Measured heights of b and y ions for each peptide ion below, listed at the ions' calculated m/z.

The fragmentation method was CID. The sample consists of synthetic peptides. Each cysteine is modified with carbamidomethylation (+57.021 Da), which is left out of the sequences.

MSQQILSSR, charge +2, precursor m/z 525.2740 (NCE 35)
175.12 40 y1+
219.08 50 b2+
262.15 230 y2+
347.14 60 b3+
349.18 999 y3+
352.21 10 y6++
416.24 360 y7++
459.75 200 y8++
462.27 959 y4+
475.20 230 b4+
575.35 410 y5+
588.28 480 b5+
701.37 490 b6+
703.41 480 y6+
788.40 130 b7+
831.47 200 y7+
875.43 30 b8+
918.50 230 y8+

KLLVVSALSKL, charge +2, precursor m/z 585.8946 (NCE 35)
242.19 100 b2+
260.20 100 y2+
320.72 30 b6++
347.23 160 y3+
355.27 130 b3+
356.24 30 b7++
359.23 70 y7++
412.78 10 b8++
454.34 430 b4+
456.30 10 b9++
460.31 90 y4+
520.35 270 b10++
521.85 10 y10++
531.35 110 y5+
553.41 509 b5+
618.38 490 y6+
640.44 110 b6+
711.48 180 b7+
717.45 749 y7+
816.52 579 y8+
824.56 639 b8+
911.59 839 b9+
929.60 999 y9+
1039.69 70 b10+
1042.69 689 y10+

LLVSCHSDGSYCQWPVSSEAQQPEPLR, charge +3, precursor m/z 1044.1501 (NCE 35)
385.26 180 y3+
485.23 10 b9++
514.30 20 y4+
534.28 20 y9++
573.31 20 b5+
577.79 30 y10++
611.35 929 y5+
621.31 40 y11++
670.84 20 y12++
690.29 30 b12++
710.37 90 b6+
719.37 629 y13++
739.41 400 y6+
754.32 170 b13++
797.40 40 b7+
812.41 390 y14++
847.36 759 b14++
867.47 280 y7+
876.44 70 y15++
895.88 150 b15++
912.42 120 b8+
938.51 330 y8+
945.42 440 b16++
956.45 190 y16++
969.45 210 b9+
988.94 170 b17++
1032.45 100 b18++
1056.48 70 b10+
1067.55 130 y9+
1081.50 30 y18++
1096.97 170 b19++
1110.01 60 y19++
1132.49 220 b20++
1154.58 230 y10+
1167.53 30 y20++
1196.52 330 b21++
1211.04 40 y21++
1219.54 130 b11+
1241.61 490 y11+
1260.55 999 b22++
1279.57 20 y22++
1309.08 40 b23++
1340.68 70 y12+
1359.59 40 y23++
1373.60 240 b24++
1379.57 110 b12+
1403.10 50 y24++
1422.12 40 b25++
1437.73 829 y13+
1452.64 60 y25++
1478.67 100 b26++
1507.63 190 b13+
1509.18 110 y26++
1623.81 50 y14+
1693.71 400 b14+
1889.83 30 b16+

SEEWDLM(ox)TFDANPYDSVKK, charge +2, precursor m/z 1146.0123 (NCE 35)
346.12 20 b3+
374.28 10 y3+
461.31 270 y4+
511.27 20 y9++
532.20 40 b4+
576.34 60 y5+
642.32 10 y11++
647.23 140 b5+
739.40 60 y6+
760.31 110 b6+
766.36 10 y13++
822.90 360 y14++
836.45 749 y7+
880.41 110 y15++
907.35 160 b7+
950.49 360 y8+
973.45 420 y16++
1008.40 110 b8+
1021.53 999 y9+
1037.97 340 y17++
1072.96 50 b18++
1102.50 160 y18++
1136.56 589 y10+
1155.47 80 b9+
1270.49 210 b10+
1283.63 270 y11+
1341.53 80 b11+
1384.67 539 y12+
1455.57 180 b12+
1531.71 320 y13+
1644.79 280 y14+
1715.69 30 b14+
1759.82 130 y15+
1830.72 160 b15+
1917.75 10 b16+
1945.90 10 y16+

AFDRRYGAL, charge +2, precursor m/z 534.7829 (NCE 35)
203.14 18 y2+
260.16 36 y3+
323.67 54 b5++
368.22 999 y6++
405.21 36 b6++
423.22 36 y4+
425.73 89 y7++
433.72 125 b7++
469.24 125 b8++
490.24 71 b4+
499.26 71 y8++
579.32 54 y5+
646.34 36 b5+
850.45 36 y7+

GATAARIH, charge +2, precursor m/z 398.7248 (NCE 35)
129.07 40 b2+
156.08 390 y1+
230.11 140 b3+
248.65 10 y4++
269.16 70 y2+
284.17 130 y5++
301.15 230 b4+
321.19 30 b7++
334.70 999 y6++
370.21 120 y7++
372.19 50 b5+
425.26 140 y3+
496.30 450 y4+
528.29 120 b6+
567.34 290 y5+
641.37 360 b7+
668.38 110 y6+